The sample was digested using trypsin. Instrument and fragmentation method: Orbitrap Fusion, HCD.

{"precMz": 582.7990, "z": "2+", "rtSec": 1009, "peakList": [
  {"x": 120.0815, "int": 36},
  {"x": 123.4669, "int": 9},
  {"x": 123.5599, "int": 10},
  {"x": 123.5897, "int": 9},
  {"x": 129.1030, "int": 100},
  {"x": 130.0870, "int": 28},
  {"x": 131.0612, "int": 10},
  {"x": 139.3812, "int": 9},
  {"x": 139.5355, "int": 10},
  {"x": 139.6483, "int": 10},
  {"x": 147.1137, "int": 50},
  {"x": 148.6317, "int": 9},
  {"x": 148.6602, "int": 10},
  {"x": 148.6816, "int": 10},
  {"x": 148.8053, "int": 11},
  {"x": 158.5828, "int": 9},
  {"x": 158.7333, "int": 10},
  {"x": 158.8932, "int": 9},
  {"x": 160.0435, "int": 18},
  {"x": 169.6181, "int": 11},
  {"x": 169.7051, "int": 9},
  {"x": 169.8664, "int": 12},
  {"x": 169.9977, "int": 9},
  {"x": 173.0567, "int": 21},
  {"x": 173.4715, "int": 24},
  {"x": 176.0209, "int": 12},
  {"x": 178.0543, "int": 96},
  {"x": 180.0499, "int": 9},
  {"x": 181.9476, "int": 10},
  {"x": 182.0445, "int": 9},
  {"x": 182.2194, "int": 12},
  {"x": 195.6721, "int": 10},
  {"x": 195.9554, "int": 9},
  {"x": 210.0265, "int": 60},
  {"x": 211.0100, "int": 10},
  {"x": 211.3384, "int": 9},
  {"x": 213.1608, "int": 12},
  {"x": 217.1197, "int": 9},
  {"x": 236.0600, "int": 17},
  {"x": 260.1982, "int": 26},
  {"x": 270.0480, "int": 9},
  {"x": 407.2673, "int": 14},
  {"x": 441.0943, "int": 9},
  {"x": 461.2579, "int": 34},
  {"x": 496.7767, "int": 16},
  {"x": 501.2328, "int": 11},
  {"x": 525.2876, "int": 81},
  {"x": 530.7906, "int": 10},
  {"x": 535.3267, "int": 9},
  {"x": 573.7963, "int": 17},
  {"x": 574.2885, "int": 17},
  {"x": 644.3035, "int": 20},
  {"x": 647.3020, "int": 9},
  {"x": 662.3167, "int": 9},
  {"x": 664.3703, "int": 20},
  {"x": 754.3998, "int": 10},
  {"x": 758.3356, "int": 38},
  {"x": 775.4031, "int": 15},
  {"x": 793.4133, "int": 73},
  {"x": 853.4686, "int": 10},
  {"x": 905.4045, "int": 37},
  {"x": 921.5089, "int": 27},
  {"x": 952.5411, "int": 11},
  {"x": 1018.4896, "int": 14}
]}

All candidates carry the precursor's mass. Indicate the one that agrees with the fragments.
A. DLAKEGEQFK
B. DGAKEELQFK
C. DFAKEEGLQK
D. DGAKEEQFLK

Answer: D

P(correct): 99%
Marked peaks: 120.0815: imm F; 129.1030: y1-H2O; 130.0870: y1-NH3; 147.1137: y1; 173.0567: b2; 260.1982: y2; 407.2673: y3; 461.2579: y7++; 496.7767: y8++; 501.2328: b5; 525.2876: y9++; 535.3267: y4; 573.7963: precursor-H2O++; 574.2885: precursor-NH3++; 664.3703: y5; 758.3356: b7; 775.4031: y6-H2O; 793.4133: y6; 905.4045: b8; 921.5089: y7; 1018.4896: b9